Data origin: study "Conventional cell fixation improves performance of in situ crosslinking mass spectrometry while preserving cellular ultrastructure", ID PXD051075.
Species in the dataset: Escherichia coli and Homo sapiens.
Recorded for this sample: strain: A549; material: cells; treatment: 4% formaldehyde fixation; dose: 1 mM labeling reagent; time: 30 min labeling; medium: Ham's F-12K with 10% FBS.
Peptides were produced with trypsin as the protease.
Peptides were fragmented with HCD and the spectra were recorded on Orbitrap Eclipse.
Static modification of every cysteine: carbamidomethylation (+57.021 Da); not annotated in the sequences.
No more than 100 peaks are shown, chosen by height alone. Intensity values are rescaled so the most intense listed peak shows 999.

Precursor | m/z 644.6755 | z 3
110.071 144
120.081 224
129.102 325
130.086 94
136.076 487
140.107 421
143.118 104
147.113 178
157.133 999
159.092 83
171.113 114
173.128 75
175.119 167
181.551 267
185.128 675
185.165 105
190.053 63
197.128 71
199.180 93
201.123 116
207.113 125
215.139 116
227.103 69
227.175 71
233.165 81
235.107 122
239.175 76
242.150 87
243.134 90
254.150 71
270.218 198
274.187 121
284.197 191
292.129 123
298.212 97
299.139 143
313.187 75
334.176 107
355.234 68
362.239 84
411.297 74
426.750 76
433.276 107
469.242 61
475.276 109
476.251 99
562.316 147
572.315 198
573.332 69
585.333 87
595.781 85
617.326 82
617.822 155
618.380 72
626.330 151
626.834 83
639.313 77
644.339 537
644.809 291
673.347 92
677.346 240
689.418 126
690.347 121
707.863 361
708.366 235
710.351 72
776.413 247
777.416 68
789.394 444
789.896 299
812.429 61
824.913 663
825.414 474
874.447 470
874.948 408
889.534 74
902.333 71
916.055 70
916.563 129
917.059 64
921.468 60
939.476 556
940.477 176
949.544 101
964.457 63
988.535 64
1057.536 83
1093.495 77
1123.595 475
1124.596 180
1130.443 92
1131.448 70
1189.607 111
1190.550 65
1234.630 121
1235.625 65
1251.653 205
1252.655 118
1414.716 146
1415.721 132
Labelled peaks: y1-H2O 129.102, y1-NH3 130.086, immonium Y 136.076, internal VA-CO 143.118, y1 147.113, a2 157.133, internal VA 171.113, b2 185.128, internal AY-CO 207.113, internal AY 235.107, b3 284.197, internal YQ 292.129, internal QK[+56.0262] 313.187, internal VAY 334.176, b4 355.234, y3 362.239, y4 433.276, internal YQK[+56.0262] 476.251, y5 562.316, y10-H2O++ 617.326, y10-NH3++ 617.822, y10++ 626.330, y10++ 13C 626.834, internal YYQK[+56.0262] 639.313, y6 677.346, y11++ 707.863, y11++ 13C 708.366, y7 776.413, y7 13C 777.416, y12++ 789.394, y12++ 13C 789.896, y13++ 824.913, y13++ 13C 825.414, y14++ 874.447, y14++ 13C 874.948, y8-H2O 921.468, y8 939.476, y8 13C 940.477, y9 1123.595, y9 13C 1124.596, y10-NH3 1234.630, y10-NH3 13C 1235.625, y10 1251.653, y10 13C 1252.655, y11 1414.716, y11 13C 1415.721
Candidate: ALVAYYQK[+56.0262]YVDEASKK (confidence 90%)
Mass error: +0.3 ppm
Bond coverage: 13 of 15
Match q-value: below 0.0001
Protein: Small ribosomal subunit protein uS9 (RPS16, P62249)
Protein positions: 91-106
Species: Homo sapiens